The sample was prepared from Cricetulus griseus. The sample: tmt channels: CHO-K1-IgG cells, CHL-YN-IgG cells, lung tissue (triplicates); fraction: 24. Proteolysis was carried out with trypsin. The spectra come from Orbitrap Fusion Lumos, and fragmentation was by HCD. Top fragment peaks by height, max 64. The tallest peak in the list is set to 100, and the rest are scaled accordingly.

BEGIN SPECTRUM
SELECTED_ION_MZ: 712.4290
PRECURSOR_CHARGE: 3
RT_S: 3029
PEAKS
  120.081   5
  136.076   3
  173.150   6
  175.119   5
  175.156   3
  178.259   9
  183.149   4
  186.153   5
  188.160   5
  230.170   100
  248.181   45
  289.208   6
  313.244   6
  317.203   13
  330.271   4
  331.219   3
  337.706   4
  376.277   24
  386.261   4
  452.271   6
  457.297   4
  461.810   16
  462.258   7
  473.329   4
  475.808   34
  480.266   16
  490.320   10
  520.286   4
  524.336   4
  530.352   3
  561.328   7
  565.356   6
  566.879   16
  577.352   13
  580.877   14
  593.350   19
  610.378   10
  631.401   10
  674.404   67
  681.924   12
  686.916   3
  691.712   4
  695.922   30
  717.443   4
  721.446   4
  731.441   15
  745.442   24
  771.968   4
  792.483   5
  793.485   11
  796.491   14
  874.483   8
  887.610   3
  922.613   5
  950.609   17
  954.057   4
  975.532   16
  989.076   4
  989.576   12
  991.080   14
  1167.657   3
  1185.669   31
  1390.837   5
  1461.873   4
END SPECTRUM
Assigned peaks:
m/z 376.277: y1
m/z 490.320: y2
m/z 577.352: y3
m/z 674.404: y4
m/z 337.706: y4 2+
m/z 745.442: y5
m/z 874.483: y6
m/z 975.532: y7
m/z 1185.669: y9
m/z 771.968: y10 2+
m/z 317.203: b1
m/z 480.266: b2
m/z 593.350: b3
m/z 950.609: b4
m/z 475.808: b4 2+
m/z 524.336: b5 2+
m/z 580.877: b6 2+
m/z 631.401: b7 2+
m/z 1390.837: b8
m/z 695.922: b8 2+
m/z 1461.873: b9
m/z 731.441: b9 2+
m/z 1167.657: y9-H2O
m/z 462.258: b2-H2O
m/z 686.916: b8-H2O 2+
m/z 289.208: a1
m/z 452.271: a2
m/z 565.356: a3
m/z 922.613: a4
m/z 136.076: imm. Y
m/z 230.170: cleaved tag
Candidates, best first:
* (tmt)-SYLK(tmt)PITEAPSNK(tmt), 99%
Molecular formula: C89[13C]12H166N19[15N]3O27 | Precursor mass error: +2.1 ppm | Explained intensity: 67% | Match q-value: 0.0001 | Measured neutral mass: 2134.265 Da